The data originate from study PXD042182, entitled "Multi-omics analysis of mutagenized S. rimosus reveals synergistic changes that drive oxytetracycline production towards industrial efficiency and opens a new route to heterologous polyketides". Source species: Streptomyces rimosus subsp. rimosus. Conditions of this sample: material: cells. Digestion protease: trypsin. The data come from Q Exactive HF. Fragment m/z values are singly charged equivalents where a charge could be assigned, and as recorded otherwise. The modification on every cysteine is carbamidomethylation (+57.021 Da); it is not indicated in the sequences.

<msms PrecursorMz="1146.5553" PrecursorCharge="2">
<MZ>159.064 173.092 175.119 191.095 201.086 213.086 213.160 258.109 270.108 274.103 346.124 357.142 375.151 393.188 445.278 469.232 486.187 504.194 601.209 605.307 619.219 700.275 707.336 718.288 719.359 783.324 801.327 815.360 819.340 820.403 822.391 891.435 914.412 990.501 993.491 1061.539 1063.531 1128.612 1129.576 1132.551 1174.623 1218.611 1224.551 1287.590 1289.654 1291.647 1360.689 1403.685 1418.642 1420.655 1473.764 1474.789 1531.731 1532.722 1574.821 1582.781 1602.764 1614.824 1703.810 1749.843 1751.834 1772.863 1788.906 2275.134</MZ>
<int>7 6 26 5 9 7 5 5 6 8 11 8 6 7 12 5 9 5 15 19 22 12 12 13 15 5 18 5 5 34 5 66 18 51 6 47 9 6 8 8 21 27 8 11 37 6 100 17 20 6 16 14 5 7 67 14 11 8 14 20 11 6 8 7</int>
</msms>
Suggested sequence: SGETEDVTIADLAVATNCGQIK
How sure: 0.99
Not ruled out: nothing close
Mods: only the fixed ones; Chemical formula: C94H158N26O38S; Calculated mass: 2291.0951 Da; Intensity explained: 64%; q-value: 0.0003; Protein: Enolase (eno2, A0ABY3Z4Z2); Observed mass: 2291.096 Da; Residues the ladder does not order: S1-E3, G19-K22
Fragment annotation:
ion	m/z
internal AT	173.092
b3+	274.103
internal TED	346.124
b4-H2O+	357.142
b4+	375.151
y4+	445.278
b5-H2O+	486.187
b5+	504.194
b6-H2O+	601.209
y5+	605.307
b6+	619.219
b7-H2O+	700.275
b7+	718.288
y6+	719.359
b8-H2O+	801.327
b8+	819.340
y7+	820.403
y8+	891.435
b9-H2O+	914.412
y9+	990.501
y10+	1061.539
y11+	1174.623
y12+	1289.654
y13+	1360.689
y14+	1473.764
y15+	1574.821
y17+	1788.906